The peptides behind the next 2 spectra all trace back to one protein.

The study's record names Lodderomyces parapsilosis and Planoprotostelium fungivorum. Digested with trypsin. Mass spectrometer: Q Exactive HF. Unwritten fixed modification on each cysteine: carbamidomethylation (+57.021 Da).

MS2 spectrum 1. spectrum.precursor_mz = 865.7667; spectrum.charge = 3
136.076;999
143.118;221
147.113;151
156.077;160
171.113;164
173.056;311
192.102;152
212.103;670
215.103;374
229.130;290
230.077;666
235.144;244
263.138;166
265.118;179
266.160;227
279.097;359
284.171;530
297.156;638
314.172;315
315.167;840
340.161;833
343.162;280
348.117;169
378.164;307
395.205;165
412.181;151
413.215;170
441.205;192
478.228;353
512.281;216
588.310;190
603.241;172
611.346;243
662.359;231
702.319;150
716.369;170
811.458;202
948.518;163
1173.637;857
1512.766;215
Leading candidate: GDGLYDVVYTPNQPGAHTVVVEHK
Certainty: firm
Peak assignments: imm Y (136.076) | int. GL-CO (143.118) | y1 (147.113) | int. GL (171.113) | b2 (173.056) | int. PN (212.103) | int. DV (215.103) | b3 (230.077) | int. VY-CO (235.144) | int. VY (263.138) | int. YT (265.118) | y2-H2O (266.160) | int. YD (279.097) | y2 (284.171) | int. DVV (314.172) | a4 (315.167) | int. PNQ (340.161) | b4 (343.162) | int. YDV (378.164) | y3-H2O (395.205) | y3 (413.215) | y4 (512.281) | b6-H2O (603.241) | y5 (611.346) | b7-H2O (702.319) | y7 (811.458) | y8 (948.518) | y11 (1173.637)

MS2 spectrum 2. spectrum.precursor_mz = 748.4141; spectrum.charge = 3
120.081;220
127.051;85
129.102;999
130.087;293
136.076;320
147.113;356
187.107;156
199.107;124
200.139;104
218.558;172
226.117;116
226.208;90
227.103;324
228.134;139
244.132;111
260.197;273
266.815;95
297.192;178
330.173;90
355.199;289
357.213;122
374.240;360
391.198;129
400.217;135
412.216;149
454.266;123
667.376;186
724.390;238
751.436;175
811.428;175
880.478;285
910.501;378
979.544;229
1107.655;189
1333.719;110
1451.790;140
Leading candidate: VSGPGIKDGVPEKVETYINIK
Certainty: firm
Peak assignments: y1-H2O (129.102) | y1-NH3 (130.087) | imm Y (136.076) | y1 (147.113) | b2 (187.107) | int. PE-CO (199.107) | int. IN-CO (200.139) | b3-H2O (226.117) | int. PE (227.103) | int. IN (228.134) | b3 (244.132) | y2 (260.197) | int. PEK (355.199) | y3-NH3 (357.213) | y3 (374.240) | int. YIN (391.198) | int. KDGV (400.217) | int. VPEK (454.266) | y11 2+ (667.376) | y6 (751.436) | b9 (811.428) | y7 (880.478) | b10 (910.501) | y8 (979.544) | y9 (1107.655) | y11 (1333.719)

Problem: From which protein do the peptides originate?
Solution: Calponin-homology (CH) domain-containing protein (PROFUN_04164, A0A2P6NVT1, Planoprotostelium fungivorum).

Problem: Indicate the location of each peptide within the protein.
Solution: GDGLYDVVYTPNQPGAHTVVVEHK (303-326), VSGPGIKDGVPEKVETYINIK (768-788).

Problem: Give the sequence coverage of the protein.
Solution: Sequence coverage is 4% (45 of 1055 residues).